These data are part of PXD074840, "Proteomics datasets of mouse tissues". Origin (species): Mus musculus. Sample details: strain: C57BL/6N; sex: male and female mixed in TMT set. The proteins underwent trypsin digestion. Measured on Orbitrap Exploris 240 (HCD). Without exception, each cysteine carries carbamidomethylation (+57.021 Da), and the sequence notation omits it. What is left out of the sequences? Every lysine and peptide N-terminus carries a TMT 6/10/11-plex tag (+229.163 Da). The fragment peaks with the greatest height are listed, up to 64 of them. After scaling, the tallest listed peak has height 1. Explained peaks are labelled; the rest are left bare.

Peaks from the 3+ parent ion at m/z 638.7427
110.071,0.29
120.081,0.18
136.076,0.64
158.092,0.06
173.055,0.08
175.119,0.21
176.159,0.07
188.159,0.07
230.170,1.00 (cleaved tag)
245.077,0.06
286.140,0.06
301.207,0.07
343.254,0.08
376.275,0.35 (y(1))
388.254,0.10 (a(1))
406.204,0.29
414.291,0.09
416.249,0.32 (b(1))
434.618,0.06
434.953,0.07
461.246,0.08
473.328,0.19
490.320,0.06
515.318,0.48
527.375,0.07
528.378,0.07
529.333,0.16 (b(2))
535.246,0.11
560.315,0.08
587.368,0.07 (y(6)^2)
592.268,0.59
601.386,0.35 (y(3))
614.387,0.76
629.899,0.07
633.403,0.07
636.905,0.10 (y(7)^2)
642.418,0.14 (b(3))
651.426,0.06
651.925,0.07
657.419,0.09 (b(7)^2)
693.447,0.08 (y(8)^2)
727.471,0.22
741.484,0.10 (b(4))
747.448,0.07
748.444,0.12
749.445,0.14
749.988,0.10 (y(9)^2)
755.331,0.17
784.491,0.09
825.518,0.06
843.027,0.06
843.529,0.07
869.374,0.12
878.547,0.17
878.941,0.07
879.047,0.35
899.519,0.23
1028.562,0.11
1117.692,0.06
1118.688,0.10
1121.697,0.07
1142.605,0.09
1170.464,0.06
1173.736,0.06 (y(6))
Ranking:
1. WLIVTNKPQK: high
Elemental formula: C82[13C]12H155N18[15N]3O20
Calculated mass: 1913.2071 Da
Precursor error: -0.4 ppm
Matched intensity: 28%
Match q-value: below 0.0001
Observed mass: 1913.206 Da
Residues the ladder does not order: T5-K7, P8-Q9